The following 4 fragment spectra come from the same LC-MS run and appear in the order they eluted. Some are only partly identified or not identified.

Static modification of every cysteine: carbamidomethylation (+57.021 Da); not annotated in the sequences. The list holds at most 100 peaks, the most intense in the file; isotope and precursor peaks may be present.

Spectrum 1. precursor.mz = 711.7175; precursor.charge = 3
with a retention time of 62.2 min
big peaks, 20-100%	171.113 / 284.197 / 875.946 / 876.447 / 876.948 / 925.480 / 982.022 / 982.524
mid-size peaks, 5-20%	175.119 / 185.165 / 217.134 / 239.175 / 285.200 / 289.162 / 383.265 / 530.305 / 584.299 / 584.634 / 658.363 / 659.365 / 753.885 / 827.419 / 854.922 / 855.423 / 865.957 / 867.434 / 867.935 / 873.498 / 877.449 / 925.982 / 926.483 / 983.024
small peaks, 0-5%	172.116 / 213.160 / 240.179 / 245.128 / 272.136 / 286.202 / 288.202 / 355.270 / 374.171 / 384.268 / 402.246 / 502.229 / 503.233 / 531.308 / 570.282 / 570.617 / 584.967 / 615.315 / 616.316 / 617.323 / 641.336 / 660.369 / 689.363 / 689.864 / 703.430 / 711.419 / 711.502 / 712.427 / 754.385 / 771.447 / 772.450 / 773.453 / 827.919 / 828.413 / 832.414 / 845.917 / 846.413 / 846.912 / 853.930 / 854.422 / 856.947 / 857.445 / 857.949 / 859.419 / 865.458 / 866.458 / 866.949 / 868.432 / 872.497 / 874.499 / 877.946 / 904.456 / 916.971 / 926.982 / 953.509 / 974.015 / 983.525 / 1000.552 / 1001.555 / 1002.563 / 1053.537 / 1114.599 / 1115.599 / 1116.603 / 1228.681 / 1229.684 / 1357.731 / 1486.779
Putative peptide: AVIVPFEQLNQTLQQINR + a sodium ion in place of a proton (+21.982 Da) (site open) (fairly confident)
Assigned peaks: y1 = 175.119, y2 = 289.162, y3 = 402.246, y4 = 530.305, y5 = 658.363, y6 = 771.447, y7 = 872.497, y8 = 1000.552, y9 = 1114.599, y12++ = 753.885, y13++ = 827.419, y14++ = 875.946, y15++ = 925.480, y15+++ = 617.323, y16++ = 982.022, b2 = 171.113, b3 = 284.197, b4 = 383.265, y2-NH3 = 272.136, y5-NH3 = 641.336, y14-H2O++ = 866.949, y14-NH3++ = 867.434, y15-NH3++ = 916.971, a4 = 355.270, VI-CO internal = 185.165, VI internal = 213.160, PF-CO internal = 217.134, PF internal = 245.128, b2 isotope = 172.116, b3 isotope = 285.200, b3 2nd isotope = 286.202, b4 isotope = 384.268, y4 isotope = 531.308, y5 isotope = 659.365, y5 2nd isotope = 660.369, y12++ isotope = 754.385, y6 isotope = 772.450, y6 2nd isotope = 773.453, y13++ isotope = 827.919, y13++ 2nd isotope = 828.413, y14-NH3++ isotope = 867.935, y14-NH3++ 2nd isotope = 868.432, y7 isotope = 873.498, y7 2nd isotope = 874.499, y14++ isotope = 876.447, y14++ 2nd isotope = 876.948, y14++ 3rd isotope = 877.449, y15++ isotope = 925.982, y15++ 2nd isotope = 926.483, y15++ 3rd isotope = 926.982, y16++ isotope = 982.524, y16++ 2nd isotope = 983.024, y16++ 3rd isotope = 983.525, y8 isotope = 1001.555, y8 2nd isotope = 1002.563

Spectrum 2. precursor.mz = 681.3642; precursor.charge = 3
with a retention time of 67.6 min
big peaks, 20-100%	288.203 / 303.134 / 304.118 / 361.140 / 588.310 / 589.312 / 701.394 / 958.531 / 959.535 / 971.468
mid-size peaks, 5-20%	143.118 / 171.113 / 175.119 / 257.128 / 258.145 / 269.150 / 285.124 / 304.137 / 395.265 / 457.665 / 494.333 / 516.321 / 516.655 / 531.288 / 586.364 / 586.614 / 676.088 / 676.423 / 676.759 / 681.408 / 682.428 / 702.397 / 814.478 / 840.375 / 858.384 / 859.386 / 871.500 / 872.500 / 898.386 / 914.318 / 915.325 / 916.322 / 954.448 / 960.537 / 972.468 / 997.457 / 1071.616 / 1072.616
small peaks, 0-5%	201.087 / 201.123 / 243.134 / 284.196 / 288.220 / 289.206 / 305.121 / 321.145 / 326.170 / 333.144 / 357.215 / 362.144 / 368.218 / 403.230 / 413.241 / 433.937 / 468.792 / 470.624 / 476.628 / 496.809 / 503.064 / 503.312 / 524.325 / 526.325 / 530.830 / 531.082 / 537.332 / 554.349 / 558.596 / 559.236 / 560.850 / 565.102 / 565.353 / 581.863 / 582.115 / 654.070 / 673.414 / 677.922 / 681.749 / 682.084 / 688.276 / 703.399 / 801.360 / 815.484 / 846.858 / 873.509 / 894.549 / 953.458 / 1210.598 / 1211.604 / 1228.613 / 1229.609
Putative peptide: VAIETNDN[+0.9840]LLSGLLGQDLR (tentative) or VAIETN[+0.9840]DNLLSGLLGQDLR (tentative)
Assigned peaks under the best match: y1 = 175.119, y2 = 288.203, y3 = 403.230, y4 = 531.288, y5 = 588.310, y6 = 701.394, y7 = 814.478, y8 = 871.500, y9 = 958.531, y10 = 1071.616, b2 = 171.113, b3 = 284.196, b4 = 413.241, b8 = 858.384, b9 = 971.468, b12 = 1228.613, b8-H2O = 840.375, b9-H2O = 953.458, b9-NH3 = 954.448, b12-H2O = 1210.598, a2 = 143.118, LS internal = 201.123, IE internal = 243.134, LSG internal = 258.145, y2 isotope = 289.206, y5 isotope = 589.312, y6 isotope = 702.397, y6 2nd isotope = 703.399, y7 isotope = 815.484, b8 isotope = 859.386, y8 isotope = 872.500, y8 2nd isotope = 873.509, y9 isotope = 959.535, y9 2nd isotope = 960.537, b9 isotope = 972.468, y10 isotope = 1072.616, b12-H2O isotope = 1211.604, b12 isotope = 1229.609

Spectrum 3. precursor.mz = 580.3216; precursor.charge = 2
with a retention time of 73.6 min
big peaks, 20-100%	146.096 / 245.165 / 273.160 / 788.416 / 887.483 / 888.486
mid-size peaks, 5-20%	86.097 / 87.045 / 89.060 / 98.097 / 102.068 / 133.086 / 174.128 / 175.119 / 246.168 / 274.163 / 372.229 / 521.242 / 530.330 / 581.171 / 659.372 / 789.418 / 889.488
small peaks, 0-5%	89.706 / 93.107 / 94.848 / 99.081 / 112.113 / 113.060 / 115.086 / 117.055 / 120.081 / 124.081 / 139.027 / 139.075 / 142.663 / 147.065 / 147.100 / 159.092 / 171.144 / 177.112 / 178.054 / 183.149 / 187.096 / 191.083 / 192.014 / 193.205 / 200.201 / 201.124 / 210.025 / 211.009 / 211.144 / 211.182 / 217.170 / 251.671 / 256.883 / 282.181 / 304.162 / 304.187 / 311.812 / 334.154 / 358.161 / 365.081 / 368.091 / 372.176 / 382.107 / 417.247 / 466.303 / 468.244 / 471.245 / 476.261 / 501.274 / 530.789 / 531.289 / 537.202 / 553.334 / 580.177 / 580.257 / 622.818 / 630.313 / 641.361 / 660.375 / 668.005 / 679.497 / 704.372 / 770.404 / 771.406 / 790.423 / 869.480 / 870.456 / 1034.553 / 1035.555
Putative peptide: [+26.0157]-VFVEELIER (leaning)
Assigned peaks: y1 = 175.119, y2 = 304.162, y3 = 417.247, y4 = 530.330, y5 = 659.372, y6 = 788.416, y7 = 887.483, y8 = 1034.553, b2 = 273.160, b3 = 372.229, b4 = 501.274, b5 = 630.313, y5-H2O = 641.361, y6-H2O = 770.404, y7-H2O = 869.480, y7-NH3 = 870.456, a1 = 98.097, a2 = 245.165, VEE internal = 358.161, EEL internal = 372.176, VEEL internal = 471.245, imm(L/I) = 86.097, imm(F) = 120.081, a2 isotope = 246.168, b2 isotope = 274.163, y5 isotope = 660.375, y6-H2O isotope = 771.406, y6 isotope = 789.418, y6 2nd isotope = 790.423, y7 isotope = 888.486, y7 2nd isotope = 889.488, y8 isotope = 1035.555

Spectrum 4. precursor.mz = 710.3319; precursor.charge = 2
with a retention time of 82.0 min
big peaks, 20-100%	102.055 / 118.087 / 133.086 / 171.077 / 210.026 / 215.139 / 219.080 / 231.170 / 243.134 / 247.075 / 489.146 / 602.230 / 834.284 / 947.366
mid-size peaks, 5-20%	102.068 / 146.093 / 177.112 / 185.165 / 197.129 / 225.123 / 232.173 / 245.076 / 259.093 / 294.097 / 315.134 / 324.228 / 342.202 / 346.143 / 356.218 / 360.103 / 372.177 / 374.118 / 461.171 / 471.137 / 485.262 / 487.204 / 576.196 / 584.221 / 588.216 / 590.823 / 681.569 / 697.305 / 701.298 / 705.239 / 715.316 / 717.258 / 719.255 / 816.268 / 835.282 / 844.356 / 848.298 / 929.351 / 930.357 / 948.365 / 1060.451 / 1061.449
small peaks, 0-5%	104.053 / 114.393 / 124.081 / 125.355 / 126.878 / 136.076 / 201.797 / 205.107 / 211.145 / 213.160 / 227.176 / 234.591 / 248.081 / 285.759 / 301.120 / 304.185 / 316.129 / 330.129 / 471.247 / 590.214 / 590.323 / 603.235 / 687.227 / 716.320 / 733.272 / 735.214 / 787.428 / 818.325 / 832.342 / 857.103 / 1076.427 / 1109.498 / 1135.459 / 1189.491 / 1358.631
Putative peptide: DMVDDEELLELV (confident)
Assigned peaks: y1 = 118.087, y2 = 231.170, b2 = 247.075, b3 = 346.143, b4 = 461.171, b5 = 576.196, b6 = 705.239, b7 = 834.284, b8 = 947.366, b9 = 1060.451, b10 = 1189.491, y2-H2O = 213.160, y3-H2O = 342.202, b6-H2O = 687.227, b7-H2O = 816.268, b8-H2O = 929.351, a2 = 219.080, EL-CO internal = 215.139, EL-H2O internal = 225.123, LL internal = 227.176, EL internal = 243.134, DE internal = 245.076, EE internal = 259.093, VDD internal = 330.129, ELL internal = 356.218, DDE internal = 360.103, EEL internal = 372.177, DEE internal = 374.118, EELL internal = 485.262, DEEL internal = 487.204, DDEE internal = 489.146, imm(E) = 102.055, imm(M) = 104.053, y2 isotope = 232.173, b2 isotope = 248.081, b7 isotope = 835.282, b8-H2O isotope = 930.357, b8 isotope = 948.365, b9 isotope = 1061.449

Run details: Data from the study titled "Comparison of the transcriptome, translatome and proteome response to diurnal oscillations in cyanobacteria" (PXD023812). Origin (species): Synechocystis sp. PCC 6803 substr. GT-I. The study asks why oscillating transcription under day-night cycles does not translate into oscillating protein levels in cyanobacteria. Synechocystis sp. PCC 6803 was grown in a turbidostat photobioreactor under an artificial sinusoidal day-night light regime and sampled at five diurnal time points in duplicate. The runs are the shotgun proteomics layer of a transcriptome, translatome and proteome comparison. Sample conditions: strain: PCC 6803 substrain GT-I; material: cells; medium: BG-11; setting: turbidostat photobioreactor, artificial day-night light regime, 7% CO2. The proteins underwent trypsin digestion. The instrument was Q Exactive HF, and the fragmentation method was HCD.